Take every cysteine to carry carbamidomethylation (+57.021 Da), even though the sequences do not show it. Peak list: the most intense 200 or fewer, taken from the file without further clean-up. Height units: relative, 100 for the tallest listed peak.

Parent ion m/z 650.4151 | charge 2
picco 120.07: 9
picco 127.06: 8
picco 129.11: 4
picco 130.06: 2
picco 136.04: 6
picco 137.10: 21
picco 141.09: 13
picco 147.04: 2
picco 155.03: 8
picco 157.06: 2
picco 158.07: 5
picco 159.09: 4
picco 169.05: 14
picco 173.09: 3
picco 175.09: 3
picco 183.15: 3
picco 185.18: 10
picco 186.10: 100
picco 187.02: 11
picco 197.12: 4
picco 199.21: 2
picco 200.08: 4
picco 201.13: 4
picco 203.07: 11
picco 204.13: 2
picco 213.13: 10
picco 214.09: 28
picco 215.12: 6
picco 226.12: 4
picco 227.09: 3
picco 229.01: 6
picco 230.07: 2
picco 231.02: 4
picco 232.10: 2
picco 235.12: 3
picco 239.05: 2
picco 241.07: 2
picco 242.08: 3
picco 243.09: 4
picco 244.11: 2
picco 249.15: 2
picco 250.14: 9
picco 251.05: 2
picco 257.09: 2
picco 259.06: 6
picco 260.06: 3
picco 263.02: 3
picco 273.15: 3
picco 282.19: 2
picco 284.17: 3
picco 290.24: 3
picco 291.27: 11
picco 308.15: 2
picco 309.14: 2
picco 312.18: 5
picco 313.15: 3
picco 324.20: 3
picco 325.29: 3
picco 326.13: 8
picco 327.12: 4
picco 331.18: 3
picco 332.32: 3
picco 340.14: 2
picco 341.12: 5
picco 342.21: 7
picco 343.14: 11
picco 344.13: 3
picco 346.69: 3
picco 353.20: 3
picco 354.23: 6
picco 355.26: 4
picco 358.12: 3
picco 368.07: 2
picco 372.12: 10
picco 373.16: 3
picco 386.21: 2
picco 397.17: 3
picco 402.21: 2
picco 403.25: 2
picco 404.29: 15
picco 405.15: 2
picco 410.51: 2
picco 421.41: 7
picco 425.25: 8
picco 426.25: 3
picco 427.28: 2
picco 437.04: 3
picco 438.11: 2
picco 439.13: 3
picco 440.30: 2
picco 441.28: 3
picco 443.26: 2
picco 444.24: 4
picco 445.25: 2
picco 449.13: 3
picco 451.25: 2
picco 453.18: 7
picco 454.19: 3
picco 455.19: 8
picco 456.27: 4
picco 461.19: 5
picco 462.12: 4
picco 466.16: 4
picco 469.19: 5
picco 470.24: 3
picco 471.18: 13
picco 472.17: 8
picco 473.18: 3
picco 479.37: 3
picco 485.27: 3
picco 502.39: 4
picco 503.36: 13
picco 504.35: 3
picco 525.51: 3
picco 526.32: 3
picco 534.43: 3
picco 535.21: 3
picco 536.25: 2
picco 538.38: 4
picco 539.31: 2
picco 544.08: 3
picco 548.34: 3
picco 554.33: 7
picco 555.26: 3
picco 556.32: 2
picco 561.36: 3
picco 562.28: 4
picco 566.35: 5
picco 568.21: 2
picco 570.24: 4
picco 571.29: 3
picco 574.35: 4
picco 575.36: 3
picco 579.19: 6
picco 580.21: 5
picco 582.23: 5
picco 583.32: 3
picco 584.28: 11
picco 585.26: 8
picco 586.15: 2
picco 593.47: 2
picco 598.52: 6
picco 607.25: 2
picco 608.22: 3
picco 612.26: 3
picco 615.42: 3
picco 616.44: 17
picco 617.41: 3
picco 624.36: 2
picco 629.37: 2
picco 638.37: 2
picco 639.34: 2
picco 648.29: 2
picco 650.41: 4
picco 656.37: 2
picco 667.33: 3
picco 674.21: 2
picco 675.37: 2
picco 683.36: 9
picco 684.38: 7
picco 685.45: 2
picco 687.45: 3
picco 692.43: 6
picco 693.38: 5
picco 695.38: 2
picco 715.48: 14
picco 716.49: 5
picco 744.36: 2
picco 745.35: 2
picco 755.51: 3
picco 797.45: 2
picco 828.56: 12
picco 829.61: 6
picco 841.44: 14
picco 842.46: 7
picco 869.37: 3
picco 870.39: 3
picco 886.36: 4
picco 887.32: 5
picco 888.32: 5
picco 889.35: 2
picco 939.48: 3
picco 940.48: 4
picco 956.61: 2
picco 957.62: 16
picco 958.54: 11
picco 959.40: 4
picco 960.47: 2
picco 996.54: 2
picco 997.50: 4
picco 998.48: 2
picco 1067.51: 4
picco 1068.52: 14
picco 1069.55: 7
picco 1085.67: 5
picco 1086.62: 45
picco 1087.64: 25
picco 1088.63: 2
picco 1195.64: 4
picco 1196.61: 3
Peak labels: 137.10 y1-H2O; 155.03 y1; 186.10 a2; 214.09 b2; 291.27 y2; 326.13 b3-NH3; 343.14 b3; 404.29 y3; 405.15 y3 13C; 455.19 b4-NH3; 472.17 b4; 473.18 b4 13C; 503.36 y4; 504.35 y4 13C; 568.21 b5-NH3; 585.26 b5; 586.15 b5 13C; 616.44 y5; 617.41 y5 13C; 667.33 b6-NH3; 715.48 y6; 716.49 y6 13C; 797.45 b7; 828.56 y7; 829.61 y7 13C; 957.62 y8; 958.54 y8 13C; 1086.62 y9; 1087.64 y9 13C
Potential peptides:
1. NVEELVIVLK[Label:13C(6)15N(2)]K[Label:13C(6)15N(2)] (near certain)
Molecular formula: C47[13C]12H106N10[15N]4O17
Mass error: +0.9 ppm
Intensity explained: 37%
Bond coverage: 9 of 10
Source protein: Coatomer subunit beta (COPB1, P53618)
Residues: 352-362
Stretches of unproven order: N1-V2

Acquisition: Organism: Homo sapiens. Instrument used: Orbitrap Fusion. Fragment masses are of low resolution, good to about 0.5 m/z.